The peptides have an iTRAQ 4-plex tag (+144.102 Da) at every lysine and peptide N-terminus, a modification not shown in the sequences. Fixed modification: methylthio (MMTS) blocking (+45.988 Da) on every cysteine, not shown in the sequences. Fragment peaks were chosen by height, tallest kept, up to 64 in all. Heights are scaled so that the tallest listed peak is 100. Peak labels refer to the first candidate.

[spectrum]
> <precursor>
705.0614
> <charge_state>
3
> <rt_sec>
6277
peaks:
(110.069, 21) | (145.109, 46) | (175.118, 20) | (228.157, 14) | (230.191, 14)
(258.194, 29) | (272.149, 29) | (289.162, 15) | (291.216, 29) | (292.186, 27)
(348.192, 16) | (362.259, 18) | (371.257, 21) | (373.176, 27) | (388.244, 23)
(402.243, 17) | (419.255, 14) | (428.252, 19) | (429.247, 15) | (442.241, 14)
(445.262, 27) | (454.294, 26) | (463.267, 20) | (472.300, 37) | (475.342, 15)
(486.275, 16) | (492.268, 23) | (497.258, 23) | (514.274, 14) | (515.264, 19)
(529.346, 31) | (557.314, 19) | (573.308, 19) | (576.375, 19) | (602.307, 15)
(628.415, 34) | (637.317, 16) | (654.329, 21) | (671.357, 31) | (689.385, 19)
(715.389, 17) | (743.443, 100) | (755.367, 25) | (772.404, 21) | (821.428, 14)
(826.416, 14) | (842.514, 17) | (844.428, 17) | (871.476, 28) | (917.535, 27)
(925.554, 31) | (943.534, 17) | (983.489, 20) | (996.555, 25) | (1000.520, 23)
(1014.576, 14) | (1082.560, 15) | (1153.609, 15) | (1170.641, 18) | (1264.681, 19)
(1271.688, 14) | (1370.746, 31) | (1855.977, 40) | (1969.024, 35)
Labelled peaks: 145.109 -> cleaved tag, 175.118 -> y1, 258.194 -> b1, 388.244 -> y3, 445.262 -> y4, 529.346 -> b4, 628.415 -> b5, 654.329 -> y6-17, 671.357 -> y6, 743.443 -> b6, 755.367 -> y7-17, 772.404 -> y7, 821.428 -> y16^2+, 842.514 -> b7, 871.476 -> y8, 925.554 -> b8-18, 983.489 -> y9-17, 1000.520 -> y9, 1014.576 -> b9, 1082.560 -> y10-17, 1153.609 -> y11-17, 1170.641 -> y11, 1271.688 -> y12, 1370.746 -> y13, 1855.977 -> y18
Sequence: ILTGVDVTAVEVTPEGGRR 0.99
Precursor mass error: -1.7 ppm | Share of listed intensity explained: 47% | Bond coverage: 15 of 18 | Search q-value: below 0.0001 | Protein's organism: Acidithiobacillus ferrooxidans

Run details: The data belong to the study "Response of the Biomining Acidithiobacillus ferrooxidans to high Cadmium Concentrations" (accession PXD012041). Sample from Acidithiobacillus ferrooxidans ATCC 53993. The study asks how the biomining acidophile Acidithiobacillus ferrooxidans ATCC 53993 copes with high cadmium concentrations. Cells grown without cadmium, cells adapted to 100 mM CdSO4 and cells given a 60 min shock in 75 mM CdSO4 were compared by iTRAQ 4-plex quantitative proteomics. The three labelled samples were pooled into one mix, which was injected three times as technical replicates. Experimental condition: strain: ATCC 53993; material: cells; itraq mix: control (114), adapted to 100 mM CdSO4 (115), 60 min shock in 75 mM CdSO4 (116). Proteins were subjected to digestion with trypsin. MS/MS acquired on TripleTOF 5600.